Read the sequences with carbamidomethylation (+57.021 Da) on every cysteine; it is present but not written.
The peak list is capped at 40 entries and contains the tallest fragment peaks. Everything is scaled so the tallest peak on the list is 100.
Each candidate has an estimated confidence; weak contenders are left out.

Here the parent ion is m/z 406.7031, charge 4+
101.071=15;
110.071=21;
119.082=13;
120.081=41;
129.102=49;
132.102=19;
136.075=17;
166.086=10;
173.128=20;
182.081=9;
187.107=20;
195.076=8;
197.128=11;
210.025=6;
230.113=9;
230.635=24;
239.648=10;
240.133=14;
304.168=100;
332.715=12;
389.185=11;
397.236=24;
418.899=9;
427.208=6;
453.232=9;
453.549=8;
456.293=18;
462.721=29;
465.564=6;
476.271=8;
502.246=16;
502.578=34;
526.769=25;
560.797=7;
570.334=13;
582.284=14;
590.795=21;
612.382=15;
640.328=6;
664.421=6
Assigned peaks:
m/z 166.086: y1
m/z 239.648: y3(2+)
m/z 304.168: y4(2+)
m/z 427.208: y6(2+)
m/z 462.721: y7(2+)
m/z 526.769: y8(2+)
m/z 590.795: y9(2+)
m/z 640.328: y10(2+)
m/z 465.564: y11(3+)
m/z 230.113: b2
m/z 582.284: y9-NH3(2+)
m/z 101.071: Imm-Q
m/z 120.081: Imm-F
Putative IDs:
1. TQDVQKAMDERRF, confident, 99%
Mods: none; Elemental formula: C67H110N22O23S; Calculated monoisotopic mass: 1622.7835 Da; Precursor mass error: -0.1 ppm; Cleavages seen: 9 of 12; Protein match: ATP-dependent 6-phosphofructokinase, platelet type (PFKP, Q01813); Residues: 364-376; Observed mass: 1622.783 Da; Cleavage: one end was not made by the enzyme; Order taken from the database: T1-Q2, M8-D9

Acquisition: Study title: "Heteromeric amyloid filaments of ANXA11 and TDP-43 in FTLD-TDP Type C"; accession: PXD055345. The sample originates from Homo sapiens. The sample: material: prefrontal cortex, sarkosyl-insoluble filament extract; clinical group: FTLD-TDP type C; extract: sarkosyl-insoluble, chymotrypsin digest; fraction: 2. The digest was prepared with chymotrypsin. Mass spectrometer: Q Exactive Plus. Fragmentation method: HCD.